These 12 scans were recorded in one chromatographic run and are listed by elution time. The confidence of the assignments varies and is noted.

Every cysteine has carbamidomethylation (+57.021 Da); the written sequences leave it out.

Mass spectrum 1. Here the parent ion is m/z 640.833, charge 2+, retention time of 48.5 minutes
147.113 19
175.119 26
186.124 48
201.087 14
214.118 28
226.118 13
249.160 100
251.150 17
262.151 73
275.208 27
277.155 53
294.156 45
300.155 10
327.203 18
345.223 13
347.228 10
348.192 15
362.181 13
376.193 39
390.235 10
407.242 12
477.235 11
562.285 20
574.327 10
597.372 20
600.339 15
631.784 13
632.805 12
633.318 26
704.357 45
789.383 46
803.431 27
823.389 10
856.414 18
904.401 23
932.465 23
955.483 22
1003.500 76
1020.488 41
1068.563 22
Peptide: YLAEVAAGDDKK as its M+1 isotope, probability 90%
Modified residues: none
Matched intensity: 44%
Interpreted peaks:
249.160 → a2
1003.500 → y10
277.155 → b2
704.357 → y7
803.431 → y8
275.208 → y2
633.318 → y6
932.465 → y9
562.285 → y5
147.113 → y1
348.192 → b3
201.087 → int. AE
477.235 → b4
390.235 → y3
300.155 → int. AEV

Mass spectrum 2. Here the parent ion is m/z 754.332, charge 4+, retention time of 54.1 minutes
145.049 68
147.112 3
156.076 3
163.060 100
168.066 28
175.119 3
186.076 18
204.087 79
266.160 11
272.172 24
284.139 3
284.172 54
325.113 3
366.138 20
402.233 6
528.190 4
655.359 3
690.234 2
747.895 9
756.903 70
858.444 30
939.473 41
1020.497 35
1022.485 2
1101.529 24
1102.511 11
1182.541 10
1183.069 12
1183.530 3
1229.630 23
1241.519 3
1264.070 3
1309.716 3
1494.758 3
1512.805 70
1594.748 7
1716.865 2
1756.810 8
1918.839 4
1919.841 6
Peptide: no confident match

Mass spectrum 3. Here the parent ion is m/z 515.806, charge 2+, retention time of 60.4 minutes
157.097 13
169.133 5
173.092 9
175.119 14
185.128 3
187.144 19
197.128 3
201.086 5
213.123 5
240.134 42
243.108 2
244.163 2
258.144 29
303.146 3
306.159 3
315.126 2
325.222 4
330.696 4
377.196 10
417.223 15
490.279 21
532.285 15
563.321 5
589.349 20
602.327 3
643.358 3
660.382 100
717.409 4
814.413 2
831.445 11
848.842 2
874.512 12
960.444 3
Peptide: unassigned

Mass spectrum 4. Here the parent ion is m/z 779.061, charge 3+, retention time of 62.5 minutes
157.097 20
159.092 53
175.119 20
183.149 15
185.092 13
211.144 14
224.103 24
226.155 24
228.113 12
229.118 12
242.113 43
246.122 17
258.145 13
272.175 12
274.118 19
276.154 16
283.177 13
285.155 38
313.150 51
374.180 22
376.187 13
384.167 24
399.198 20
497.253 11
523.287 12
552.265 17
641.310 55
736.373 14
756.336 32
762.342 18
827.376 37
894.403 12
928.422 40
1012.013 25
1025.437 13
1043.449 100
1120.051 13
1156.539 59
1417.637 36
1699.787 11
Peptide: PSGAPIIGPKPTSQNQFSEHDK, probability 90%
Modified residues: none
Matched intensity: 32%
Interpreted peaks:
313.150 → b4
242.113 → b3
285.155 → a4
1417.637 → y12
1012.013 → y18 2+
224.103 → b3-H2O
399.198 → y3
157.097 → a2
762.342 → y6
185.092 → b2
283.177 → int. GPK
523.287 → b6
1699.787 → y15

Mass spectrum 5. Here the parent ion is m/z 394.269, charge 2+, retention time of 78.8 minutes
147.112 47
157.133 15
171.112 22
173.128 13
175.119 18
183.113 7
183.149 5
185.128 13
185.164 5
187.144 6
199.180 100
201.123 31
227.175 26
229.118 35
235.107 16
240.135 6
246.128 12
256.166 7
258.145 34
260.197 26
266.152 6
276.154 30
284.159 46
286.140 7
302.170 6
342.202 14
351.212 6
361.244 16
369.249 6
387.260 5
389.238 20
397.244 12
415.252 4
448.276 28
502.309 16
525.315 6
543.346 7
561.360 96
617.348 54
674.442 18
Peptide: LILSTLK, probability 40% or ILLSTLK, probability 40%
I/L variants: identical fragment masses.
Interpreted peaks (top candidate):
199.180 → a2
561.360 → y5
147.112 → y1
284.159 → int. LST-H2O
201.123 → int. LS
448.276 → y4
260.197 → y2
227.175 → b2
674.442 → y6
361.244 → y3
173.128 → int. LS-CO
183.113 → int. LS-H2O
543.346 → y5-H2O
302.170 → int. LST
415.252 → int. ILST

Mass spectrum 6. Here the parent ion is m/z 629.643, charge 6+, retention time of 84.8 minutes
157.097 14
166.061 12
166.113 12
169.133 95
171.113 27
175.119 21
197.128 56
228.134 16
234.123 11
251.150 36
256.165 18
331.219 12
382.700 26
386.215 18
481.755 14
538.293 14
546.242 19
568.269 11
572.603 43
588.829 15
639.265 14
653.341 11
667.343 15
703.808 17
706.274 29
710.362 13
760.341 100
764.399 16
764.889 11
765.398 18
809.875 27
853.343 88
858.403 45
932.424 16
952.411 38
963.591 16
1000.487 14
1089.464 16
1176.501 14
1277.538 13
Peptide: no reliable match

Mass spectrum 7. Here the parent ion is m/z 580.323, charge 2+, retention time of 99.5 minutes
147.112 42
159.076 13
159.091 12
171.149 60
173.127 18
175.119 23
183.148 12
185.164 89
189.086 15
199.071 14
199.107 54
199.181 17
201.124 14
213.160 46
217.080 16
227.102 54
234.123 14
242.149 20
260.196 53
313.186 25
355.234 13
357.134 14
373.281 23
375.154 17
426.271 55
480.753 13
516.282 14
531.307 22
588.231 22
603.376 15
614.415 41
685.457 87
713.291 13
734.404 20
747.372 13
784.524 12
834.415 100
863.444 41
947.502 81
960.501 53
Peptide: VLISTDVWAR, probability 70%
Interpreted peaks:
834.415 → y7
185.164 → a2
947.502 → y8
213.160 → b2
175.119 → y1
531.307 → y4
747.372 → y6
159.091 → W immonium

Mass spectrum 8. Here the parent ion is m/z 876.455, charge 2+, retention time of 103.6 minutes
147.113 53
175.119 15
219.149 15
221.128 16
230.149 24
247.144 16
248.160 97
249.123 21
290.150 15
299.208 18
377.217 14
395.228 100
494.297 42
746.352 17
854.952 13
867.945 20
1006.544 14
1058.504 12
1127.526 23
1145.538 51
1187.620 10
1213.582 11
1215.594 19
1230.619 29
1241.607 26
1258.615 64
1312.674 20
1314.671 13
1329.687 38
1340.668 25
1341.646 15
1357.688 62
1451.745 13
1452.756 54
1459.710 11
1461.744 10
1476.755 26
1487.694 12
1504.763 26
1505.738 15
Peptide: no reliable match

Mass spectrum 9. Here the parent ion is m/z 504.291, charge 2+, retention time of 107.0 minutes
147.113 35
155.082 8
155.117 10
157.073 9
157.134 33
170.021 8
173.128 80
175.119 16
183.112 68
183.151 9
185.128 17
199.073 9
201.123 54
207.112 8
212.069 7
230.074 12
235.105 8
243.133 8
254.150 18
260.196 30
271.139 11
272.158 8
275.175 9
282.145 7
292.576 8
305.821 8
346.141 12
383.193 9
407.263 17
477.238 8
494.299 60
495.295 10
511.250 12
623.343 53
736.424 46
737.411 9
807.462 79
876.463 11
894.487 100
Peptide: LALDTSFLK, probability 90%
Modified residues: none
Matched intensity: 32%
Source protein: Leiomodin-3 (LMOD3, Q0VAK6)
Location: 221-229
Interpreted peaks:
894.487 → y8
494.299 → y4
147.113 → y1
157.134 → a2
260.196 → y2
185.128 → b2
407.263 → y3

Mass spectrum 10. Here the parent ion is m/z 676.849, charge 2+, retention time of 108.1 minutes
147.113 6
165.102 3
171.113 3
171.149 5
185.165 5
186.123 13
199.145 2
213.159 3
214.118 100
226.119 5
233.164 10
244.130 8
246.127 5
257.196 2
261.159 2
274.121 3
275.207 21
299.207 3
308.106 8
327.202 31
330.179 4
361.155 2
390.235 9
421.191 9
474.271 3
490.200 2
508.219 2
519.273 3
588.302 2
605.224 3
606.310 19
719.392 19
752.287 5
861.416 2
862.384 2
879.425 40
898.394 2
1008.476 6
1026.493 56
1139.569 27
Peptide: unassigned

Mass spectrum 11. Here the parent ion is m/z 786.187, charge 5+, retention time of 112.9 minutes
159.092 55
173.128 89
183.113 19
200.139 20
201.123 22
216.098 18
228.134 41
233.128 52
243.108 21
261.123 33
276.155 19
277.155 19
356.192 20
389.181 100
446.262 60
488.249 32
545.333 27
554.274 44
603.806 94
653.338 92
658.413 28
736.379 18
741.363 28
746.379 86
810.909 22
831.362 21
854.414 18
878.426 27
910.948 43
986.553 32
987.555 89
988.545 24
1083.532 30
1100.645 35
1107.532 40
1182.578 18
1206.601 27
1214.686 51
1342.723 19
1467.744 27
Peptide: unassigned

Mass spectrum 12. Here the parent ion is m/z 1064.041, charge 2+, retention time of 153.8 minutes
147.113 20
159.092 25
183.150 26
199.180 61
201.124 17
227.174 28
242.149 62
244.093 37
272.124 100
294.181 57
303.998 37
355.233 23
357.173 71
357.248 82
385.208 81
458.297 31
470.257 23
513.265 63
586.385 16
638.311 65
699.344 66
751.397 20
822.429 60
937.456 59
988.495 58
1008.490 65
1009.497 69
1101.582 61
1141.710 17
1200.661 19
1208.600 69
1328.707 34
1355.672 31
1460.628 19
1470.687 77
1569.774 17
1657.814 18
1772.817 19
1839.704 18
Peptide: unidentified

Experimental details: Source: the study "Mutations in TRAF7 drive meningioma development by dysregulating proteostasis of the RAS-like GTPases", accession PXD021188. Source species: Homo sapiens. Recorded for this sample: material: primary meningeal cells; extract: tryptic digest, total proteome. Peptides were generated by digestion with trypsin. MS/MS acquired on Q Exactive HF.